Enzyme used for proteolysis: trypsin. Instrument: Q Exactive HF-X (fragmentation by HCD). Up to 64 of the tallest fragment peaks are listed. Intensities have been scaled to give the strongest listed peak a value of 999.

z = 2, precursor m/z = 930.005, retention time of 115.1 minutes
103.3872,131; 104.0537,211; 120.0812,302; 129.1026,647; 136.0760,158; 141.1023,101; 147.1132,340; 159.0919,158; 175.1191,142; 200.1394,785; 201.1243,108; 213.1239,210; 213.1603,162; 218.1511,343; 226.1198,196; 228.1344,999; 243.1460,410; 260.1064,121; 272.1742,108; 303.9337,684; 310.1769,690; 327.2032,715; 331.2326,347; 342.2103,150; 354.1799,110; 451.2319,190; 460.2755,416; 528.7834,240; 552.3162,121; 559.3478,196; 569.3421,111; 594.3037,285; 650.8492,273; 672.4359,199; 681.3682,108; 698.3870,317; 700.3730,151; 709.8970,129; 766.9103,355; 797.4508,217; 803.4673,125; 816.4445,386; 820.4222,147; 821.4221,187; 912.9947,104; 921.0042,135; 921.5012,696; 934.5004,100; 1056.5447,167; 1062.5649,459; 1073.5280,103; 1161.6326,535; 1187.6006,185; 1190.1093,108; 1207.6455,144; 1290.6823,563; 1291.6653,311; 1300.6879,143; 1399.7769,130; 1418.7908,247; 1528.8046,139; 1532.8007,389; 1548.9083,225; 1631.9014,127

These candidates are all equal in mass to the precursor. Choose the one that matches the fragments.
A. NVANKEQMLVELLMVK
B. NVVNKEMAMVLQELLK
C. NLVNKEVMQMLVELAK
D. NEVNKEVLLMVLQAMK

C.

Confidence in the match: fairly confident
Peak labels:
b2 228.1344
a2 200.1394
b3 327.2032
precursor-NH3²⁺ 921.5012
b3-NH3 310.1769
y1-H2O 129.1026
y11 1290.6823
y10 1161.6326
y9 1062.5649
y4 460.2755
int(NK) 243.1460
y13 1532.8007
y14²⁺ 816.4445
y13²⁺ 766.9103
y3 331.2326
y2 218.1511
y1 147.1132
b6 698.3870
b10²⁺ 594.3037
b11²⁺ 650.8492
y12 1418.7908
b9²⁺ 528.7834
b7 797.4508
Imm-M 104.0537
y6 672.4359
y5 559.3478
b10 1187.6006
b9 1056.5447
int(LV) 213.1603
b12²⁺ 700.3730
b11 1300.6879
b13 1528.8046
precursor-H2O²⁺ 921.0042
y12²⁺ 709.8970
y14 1631.9014
y7 803.4673
b5-NH3 552.3162
int(MQ) 260.1064
b5 569.3421
b6-NH3 681.3682
y2-NH3 201.1243